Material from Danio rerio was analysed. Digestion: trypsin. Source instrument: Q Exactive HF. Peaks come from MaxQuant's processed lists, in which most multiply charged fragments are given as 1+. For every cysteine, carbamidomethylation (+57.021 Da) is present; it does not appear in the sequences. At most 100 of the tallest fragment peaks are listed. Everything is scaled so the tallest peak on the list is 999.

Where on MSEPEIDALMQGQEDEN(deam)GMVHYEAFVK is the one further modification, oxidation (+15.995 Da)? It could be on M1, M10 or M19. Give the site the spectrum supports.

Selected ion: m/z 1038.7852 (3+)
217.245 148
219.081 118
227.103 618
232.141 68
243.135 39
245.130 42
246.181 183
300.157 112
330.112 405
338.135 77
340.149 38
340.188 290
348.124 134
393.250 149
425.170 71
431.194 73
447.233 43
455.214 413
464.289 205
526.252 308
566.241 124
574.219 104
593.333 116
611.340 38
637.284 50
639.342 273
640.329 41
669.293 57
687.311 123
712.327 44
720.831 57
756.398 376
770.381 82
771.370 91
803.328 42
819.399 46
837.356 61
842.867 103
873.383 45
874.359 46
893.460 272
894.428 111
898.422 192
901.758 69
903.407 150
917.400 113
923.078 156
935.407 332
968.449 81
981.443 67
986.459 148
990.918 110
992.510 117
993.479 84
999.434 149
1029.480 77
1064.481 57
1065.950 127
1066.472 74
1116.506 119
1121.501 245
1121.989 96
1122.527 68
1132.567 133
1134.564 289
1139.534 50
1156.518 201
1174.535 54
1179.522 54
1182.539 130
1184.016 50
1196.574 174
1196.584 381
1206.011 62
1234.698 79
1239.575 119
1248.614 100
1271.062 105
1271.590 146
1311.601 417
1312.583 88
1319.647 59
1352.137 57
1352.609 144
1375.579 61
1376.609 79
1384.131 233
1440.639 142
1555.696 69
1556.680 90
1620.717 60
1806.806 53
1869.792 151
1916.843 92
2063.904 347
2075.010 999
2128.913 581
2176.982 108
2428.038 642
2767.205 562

The peptide is MSEPEIDALMQGQEDEN(deam)GM(ox)VHYEAFVK; the site is M19. Looking at y16^2 at 935.407, y10 at 1196.574 and y11 at 1311.601, the match is with M19, not with M10. Take y18 at 2128.913, y21 at 2428.038 and y24 at 2767.205: this evidence fits M19 and not M1.

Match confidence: 0.99
Fragment ions: 219.08 -> b2; 227.10 -> internal-EP; 243.14 -> internal-EI; 246.18 -> y2; 300.16 -> internal-IDA; 330.11 -> b3-H2O; 340.19 -> internal-PEI; 348.12 -> b3; 393.25 -> y3; 447.23 -> y7^2; 455.21 -> internal-PEID; 464.29 -> y4; 526.25 -> internal-PEIDA; 574.22 -> b5; 593.33 -> y5; 639.34 -> internal-PEIDAL; 669.29 -> b6-H2O; 687.31 -> b6; 712.33 -> y12-NH3^2; 720.83 -> y12^2; 756.40 -> y6; 842.87 -> y14^2; 873.38 -> b8; 893.46 -> y7; 903.41 -> y16-CH4SO^2; 923.08 -> y24^3; 935.41 -> y16^2; 968.45 -> b9-H2O; 986.46 -> b9; 990.92 -> y17-NH3^2; 992.51 -> y8; 999.43 -> y17^2; 1121.50 -> y19^2; 1122.53 -> y9-NH3; 1139.53 -> y9; 1196.57 -> y10; 1206.01 -> y21-NH3^2; 1271.06 -> y22^2; 1311.60 -> y11; 1375.58 -> y24-NH3^2; 1384.13 -> y24^2; 1440.64 -> y12; 1555.70 -> y13; 1620.72 -> y14-CH4SO; 1869.79 -> y16; 2128.91 -> y18; 2428.04 -> y21; 2767.21 -> y24